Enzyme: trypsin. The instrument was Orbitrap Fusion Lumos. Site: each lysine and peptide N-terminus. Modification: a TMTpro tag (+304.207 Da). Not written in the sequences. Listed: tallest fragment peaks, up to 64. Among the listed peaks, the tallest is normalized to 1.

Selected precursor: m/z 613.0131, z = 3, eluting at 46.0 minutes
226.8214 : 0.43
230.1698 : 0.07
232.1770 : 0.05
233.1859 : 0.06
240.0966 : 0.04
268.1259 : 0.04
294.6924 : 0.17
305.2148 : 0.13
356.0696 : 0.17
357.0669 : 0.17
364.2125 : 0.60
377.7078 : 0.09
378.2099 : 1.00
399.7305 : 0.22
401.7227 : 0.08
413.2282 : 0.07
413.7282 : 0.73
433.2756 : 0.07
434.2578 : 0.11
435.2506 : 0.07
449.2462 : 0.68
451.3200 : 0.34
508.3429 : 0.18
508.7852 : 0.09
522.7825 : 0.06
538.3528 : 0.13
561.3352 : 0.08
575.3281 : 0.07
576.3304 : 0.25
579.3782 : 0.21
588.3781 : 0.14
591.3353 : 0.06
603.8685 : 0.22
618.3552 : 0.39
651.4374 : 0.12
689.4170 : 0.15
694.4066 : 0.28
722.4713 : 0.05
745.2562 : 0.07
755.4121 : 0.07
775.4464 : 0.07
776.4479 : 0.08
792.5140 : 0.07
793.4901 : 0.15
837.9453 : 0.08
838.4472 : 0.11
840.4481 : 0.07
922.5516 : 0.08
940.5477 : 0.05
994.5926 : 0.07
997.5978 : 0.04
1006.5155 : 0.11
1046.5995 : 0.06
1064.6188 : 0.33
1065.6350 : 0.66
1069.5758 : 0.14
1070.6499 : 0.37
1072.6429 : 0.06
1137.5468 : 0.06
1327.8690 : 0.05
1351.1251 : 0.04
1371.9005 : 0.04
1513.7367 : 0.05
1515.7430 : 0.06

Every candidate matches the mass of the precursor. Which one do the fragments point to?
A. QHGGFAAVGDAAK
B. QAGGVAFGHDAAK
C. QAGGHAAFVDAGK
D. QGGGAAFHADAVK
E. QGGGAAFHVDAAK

Pick C, QAGGHAAFVDAGK.

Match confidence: 99%
Identified fragments:
305.2148  whole tag
378.2099  b5²⁺
413.7282  b6²⁺
433.2756  b1
449.2462  b7²⁺
451.3200  y1
508.3429  y2
522.7825  b8²⁺
561.3352  b3
579.3782  y3
618.3552  b4
694.4066  y4
755.4121  b5
776.4479  y5-NH3
940.5477  y6